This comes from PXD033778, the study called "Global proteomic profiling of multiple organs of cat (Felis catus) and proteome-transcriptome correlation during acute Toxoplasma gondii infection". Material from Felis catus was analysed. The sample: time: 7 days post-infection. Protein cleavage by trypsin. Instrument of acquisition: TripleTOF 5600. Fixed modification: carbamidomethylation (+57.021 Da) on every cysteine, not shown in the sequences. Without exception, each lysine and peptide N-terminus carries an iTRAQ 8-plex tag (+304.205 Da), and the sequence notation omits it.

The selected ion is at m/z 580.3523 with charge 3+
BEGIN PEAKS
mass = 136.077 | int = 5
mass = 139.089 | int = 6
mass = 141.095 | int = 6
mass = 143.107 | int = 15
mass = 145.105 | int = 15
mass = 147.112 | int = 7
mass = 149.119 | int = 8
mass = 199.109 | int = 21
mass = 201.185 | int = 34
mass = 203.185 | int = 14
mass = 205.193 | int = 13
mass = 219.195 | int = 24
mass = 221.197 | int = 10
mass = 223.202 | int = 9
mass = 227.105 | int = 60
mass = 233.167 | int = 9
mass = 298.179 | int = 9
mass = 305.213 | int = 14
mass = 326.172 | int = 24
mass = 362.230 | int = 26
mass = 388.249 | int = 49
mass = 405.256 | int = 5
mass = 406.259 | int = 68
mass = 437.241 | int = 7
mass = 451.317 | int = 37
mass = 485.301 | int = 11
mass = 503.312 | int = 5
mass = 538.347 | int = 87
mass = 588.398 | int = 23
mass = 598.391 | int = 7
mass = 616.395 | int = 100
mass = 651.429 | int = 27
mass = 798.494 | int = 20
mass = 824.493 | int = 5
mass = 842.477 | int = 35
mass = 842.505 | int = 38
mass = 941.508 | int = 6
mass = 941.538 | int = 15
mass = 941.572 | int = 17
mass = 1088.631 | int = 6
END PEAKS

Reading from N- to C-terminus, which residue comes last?
Lysine, written K.

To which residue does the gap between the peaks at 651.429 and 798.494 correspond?
The two peaks differ by 147.065; this matches phenylalanine (F), residue mass 147.068.

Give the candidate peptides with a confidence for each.
TPLPEVFLSK - almost certain

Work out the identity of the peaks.
451.32 is y1, 538.35 is y2, 651.43 is y3, 798.49 is y4, 406.26 is b1, 503.31 is b2, 616.40 is b3, 842.51 is b5, 941.57 is b6, 1088.63 is b7, 485.30 is b2-18, 598.39 is b3-18, 824.49 is b5-18, 588.40 is a3, 326.17 is int PEV, 437.24 is int PLPE, 305.21 is whole tag

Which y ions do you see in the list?
y1, y2, y3 and y4.

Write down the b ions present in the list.
b1, b2, b3, b5, b6 and b7.

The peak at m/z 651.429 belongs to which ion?
Assignment for m/z 651.429: y3, i.e. the last 3 residues (LSK), charge 1+.

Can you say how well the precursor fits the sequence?
That is an error of -8.0 ppm, since the calculated m/z is 580.3570.